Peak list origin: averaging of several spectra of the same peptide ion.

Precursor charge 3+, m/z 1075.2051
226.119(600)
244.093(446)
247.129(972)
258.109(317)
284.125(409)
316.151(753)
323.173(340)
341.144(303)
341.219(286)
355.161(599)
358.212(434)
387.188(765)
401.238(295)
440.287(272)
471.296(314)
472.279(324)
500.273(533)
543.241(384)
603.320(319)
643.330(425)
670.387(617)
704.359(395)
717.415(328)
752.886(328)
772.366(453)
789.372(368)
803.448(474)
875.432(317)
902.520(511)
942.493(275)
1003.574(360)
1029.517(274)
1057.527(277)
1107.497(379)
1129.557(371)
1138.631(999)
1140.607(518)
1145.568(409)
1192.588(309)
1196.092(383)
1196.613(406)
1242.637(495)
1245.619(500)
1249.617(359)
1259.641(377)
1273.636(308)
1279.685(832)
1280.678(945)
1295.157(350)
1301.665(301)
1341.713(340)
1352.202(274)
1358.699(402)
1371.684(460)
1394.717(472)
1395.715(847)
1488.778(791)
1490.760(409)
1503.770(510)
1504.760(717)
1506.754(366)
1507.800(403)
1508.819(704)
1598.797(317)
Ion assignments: {"247.129": "y(2) +VE", "717.415": "y(6)", "902.520": "y(8) +GK", "1003.574": "y(9) +T", "1279.685": "y(11) +EM[Oxidation]", "704.359": "y(12)^2 +Q", "1504.760": "y(13) +P", "752.886": "y(13)^2", "316.151": "b(3) +LSD", "500.273": "b(5) +IA", "942.493": "b(9)", "1029.517": "b(10) +S", "1273.636": "b(12) +LM", "1503.770": "y(27)-17^2", "1245.619": "b(23)-17^2", "472.279": "a(5)", "355.161": "internal PQE", "358.212": "internal PLF", "387.188": "internal SDIA", "471.296": "internal PLFI", "1280.678": "y(11) 13C"}
First choice: LSDIAPTMLSLMGM[Oxidation]EIPQEM[Oxidation]TGKPLFIVE
Confidence: 0.60
Also possible: LSDIAPTMLSLM[Oxidation]GMEIPQEM[Oxidation]TGKPLFIVE (0.30)
Organism: Escherichia coli

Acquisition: The sample was sourced from Escherichia coli. The fragmentation method was HCD.